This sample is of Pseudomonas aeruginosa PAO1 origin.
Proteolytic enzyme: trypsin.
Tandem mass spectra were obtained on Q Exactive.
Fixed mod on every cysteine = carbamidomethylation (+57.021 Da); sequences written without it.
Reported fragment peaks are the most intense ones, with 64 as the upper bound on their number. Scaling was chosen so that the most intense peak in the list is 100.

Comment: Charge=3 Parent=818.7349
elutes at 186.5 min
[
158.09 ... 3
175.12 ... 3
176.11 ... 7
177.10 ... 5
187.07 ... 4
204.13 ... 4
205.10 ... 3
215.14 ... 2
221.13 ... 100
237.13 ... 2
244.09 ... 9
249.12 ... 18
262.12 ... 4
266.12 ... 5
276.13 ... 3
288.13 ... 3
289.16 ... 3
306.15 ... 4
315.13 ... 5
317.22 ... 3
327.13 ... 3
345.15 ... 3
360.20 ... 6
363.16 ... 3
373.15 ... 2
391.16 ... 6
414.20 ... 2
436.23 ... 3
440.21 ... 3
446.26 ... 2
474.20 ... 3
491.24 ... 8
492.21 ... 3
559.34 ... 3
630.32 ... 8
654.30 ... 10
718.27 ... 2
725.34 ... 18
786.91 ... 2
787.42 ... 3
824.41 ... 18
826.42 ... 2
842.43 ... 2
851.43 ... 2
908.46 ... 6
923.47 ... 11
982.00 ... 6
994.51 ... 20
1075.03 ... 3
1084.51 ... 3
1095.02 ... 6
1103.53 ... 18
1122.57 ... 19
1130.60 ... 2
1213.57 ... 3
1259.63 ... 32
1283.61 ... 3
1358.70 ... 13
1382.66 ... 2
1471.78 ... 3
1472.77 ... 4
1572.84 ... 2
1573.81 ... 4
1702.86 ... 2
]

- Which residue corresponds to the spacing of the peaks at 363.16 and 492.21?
  Peak-to-peak difference 129.05; matches glutamate (E), residue mass 129.04.

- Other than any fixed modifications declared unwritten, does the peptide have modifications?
  No modification to report.

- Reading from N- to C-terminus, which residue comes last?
  R, arginine.

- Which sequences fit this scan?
  TFGGEFNETLVHQAVVAYMAGGR (near certain, 99%)

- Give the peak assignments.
  158.09 y1-NH3, 175.12 y1, 177.10 internal FG-CO, 187.07 internal GE, 205.10 internal FG, 215.14 internal TL, 221.13 a2, 237.13 internal VH, 244.09 internal NE, 249.12 b2, 262.12 internal FN, 266.12 internal HQ, 288.13 b3-H2O, 289.16 y3, 306.15 b3, 360.20 y4, 363.16 b4, 373.15 internal EFN-H2O, 391.16 internal EFN, 436.23 internal VHQA, 474.20 b5-H2O, 491.24 y5, 492.21 b5, 630.32 y12++, 654.30 y6, 725.34 y7, 786.91 y15++, 787.42 y15++ 13C, 824.41 y8, 842.43 y16-H2O++, 851.43 y16++, 908.46 y17++, 923.47 y9, 982.00 y18++, 994.51 y10, 1075.03 y20++, 1095.02 y21-NH3++, 1103.53 y21++, 1122.57 y11, 1259.63 y12, 1358.70 y13, 1471.78 y14